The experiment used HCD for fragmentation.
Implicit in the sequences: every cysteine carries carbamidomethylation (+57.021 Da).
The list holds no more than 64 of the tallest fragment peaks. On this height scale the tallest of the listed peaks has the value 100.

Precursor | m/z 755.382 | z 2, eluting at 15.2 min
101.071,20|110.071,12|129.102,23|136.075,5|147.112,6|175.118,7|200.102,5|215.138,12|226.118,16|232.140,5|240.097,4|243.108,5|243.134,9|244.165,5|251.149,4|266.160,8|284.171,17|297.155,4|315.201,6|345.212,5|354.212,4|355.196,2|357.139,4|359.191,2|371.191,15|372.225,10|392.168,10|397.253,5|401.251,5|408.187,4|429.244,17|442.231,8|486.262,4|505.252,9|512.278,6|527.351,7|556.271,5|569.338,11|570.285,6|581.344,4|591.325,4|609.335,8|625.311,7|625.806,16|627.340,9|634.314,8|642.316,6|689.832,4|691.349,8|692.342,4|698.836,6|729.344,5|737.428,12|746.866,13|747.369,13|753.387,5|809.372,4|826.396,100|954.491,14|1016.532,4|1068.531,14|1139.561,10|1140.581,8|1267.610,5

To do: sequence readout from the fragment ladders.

Precursor m/z 755.382, charge 2+, neutral mass 1508.749 Da.

We read the y series from the C-terminus, starting from water plus a proton (19.018):
y1 175.118: +156.100 = R
y2 232.140: +57.022 = G
y3 392.168: +160.028 = C(+57.02)
y4 505.252: +113.084 = L/I
y5 642.316: +137.064 = H
y6 729.344: +87.028 = S
y7 826.396: +97.052 = P
y8 954.491: +128.095 = K
y9 1068.531: +114.040 = N
y10 1139.561: +71.030 = A
y11 1267.610: +128.049 = Q
Final y -> MH+: 242.15 = a gap that may be K + N (this step gives no order)

Reading the b ions from the N-terminus, with a proton (1.007) as the start:
b2 243.134: +242.127 = a gap that may be E + L/I, or K + N (this step gives no order)
b3 371.191: +128.057 = Q
b4 442.231: +71.040 = A
b5 556.271: +114.040 = N

Putting the steps together: [242.127]QANKPSHLCGR. This is not a full sequence. Leu and Ile weigh the same, so both are written L.

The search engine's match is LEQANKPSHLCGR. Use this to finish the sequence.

- LE: calculated 242.127, observed 242.127
The peptide's calculated mass is 1508.752 Da.

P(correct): 99%
Assigned peaks:
101.07 → Imm-Q
110.07 → Imm-H
175.12 → y1
200.10 → int. QA
215.14 → a2
232.14 → y2
243.13 → b2
251.15 → int. HL
371.19 → b3
392.17 → y3
442.23 → b4
505.25 → y4
556.27 → b5
570.29 → y10^2
625.31 → y11-18^2
625.81 → y11-17^2
634.31 → y11^2
642.32 → y5
689.83 → y12-18^2
698.84 → y12^2
729.34 → y6
746.87 → parent-17^2
747.37 → parent-17^2 iso1
809.37 → y7-17
826.40 → y7
954.49 → y8
1068.53 → y9
1139.56 → y10
1267.61 → y11